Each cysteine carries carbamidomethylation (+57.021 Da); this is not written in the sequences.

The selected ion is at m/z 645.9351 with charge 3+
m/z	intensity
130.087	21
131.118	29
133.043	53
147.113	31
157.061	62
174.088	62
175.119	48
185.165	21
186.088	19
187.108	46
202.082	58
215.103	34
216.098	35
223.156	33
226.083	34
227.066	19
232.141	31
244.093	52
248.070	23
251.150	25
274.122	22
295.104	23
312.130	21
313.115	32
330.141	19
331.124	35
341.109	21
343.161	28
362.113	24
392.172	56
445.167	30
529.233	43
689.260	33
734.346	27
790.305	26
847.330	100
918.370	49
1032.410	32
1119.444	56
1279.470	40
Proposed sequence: NSQDVICSNAGTCHCGR [firm, 99%]
Modified residues: only the fixed ones
Formula: C72H118N28O29S3
Calculated monoisotopic mass: 1934.7782 Da
Precursor mass error: +2.7 ppm
Backbone bonds with an ion: 14 of 16
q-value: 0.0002
Protein match: Integrin beta-like protein 1 (ITGBL1, A0A9L0SZM1)
Residues: 145-161
Taxon: Equus caballus
Precursor neutral mass: 1934.783 Da
Explained peaks: y7 at 847.330 | a2 at 174.088 | b2 at 202.082 | y10 at 1119.444 | y3 at 392.172 | immonium C(cam) at 133.043 | internal-QD at 244.093 | y8 at 918.370 | y1 at 175.119 | internal-DV-28 at 187.108 | y4 at 529.233 | y11 at 1279.470 | internal-SQ at 216.098 | internal-SQD at 331.124 | internal-DV at 215.103 | y5 at 689.260 | b3-17 at 313.115 | y9 at 1032.410 | y2 at 232.141 | b4 at 445.167 | internal-QDV at 343.161 | y6 at 790.305 | internal-CSN at 362.113 | internal-CS at 248.070 | internal-IC at 274.122 | b3-18 at 312.130 | b3 at 330.141 | internal-NA at 186.088

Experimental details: Sample species: Equus caballus. Digestion was done with trypsin. Mass spectrometer used: Q Exactive.